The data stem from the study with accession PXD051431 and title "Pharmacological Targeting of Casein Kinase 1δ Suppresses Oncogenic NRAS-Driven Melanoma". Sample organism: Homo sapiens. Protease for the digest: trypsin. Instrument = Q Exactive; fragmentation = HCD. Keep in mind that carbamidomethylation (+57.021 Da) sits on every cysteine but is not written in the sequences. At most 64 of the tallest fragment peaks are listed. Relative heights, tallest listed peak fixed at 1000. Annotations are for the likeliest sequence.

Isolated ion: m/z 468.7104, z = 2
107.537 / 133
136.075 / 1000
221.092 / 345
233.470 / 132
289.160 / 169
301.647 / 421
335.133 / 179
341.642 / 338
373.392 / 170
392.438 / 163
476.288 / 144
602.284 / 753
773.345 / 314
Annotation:
289.16,y2 +NR
602.28,y5 +PSE
301.65,y5^2
773.35,y7 +GN
221.09,b2 +YG
335.13,b3 +N
136.08,imm(Y)
Potential peptides: {"YGNPSENR": "near certain, 98%"}
PTMs: none
Formula: C38H57N13O15
Monoisotopic mass: 935.4097 Da
Precursor error: -3.7 ppm
Bonds covered: 4 of 7
Protein: Angiomotin (AMOT, Q4VCS5)
Order not fixed by the main ion series: P4-E6, N7-R8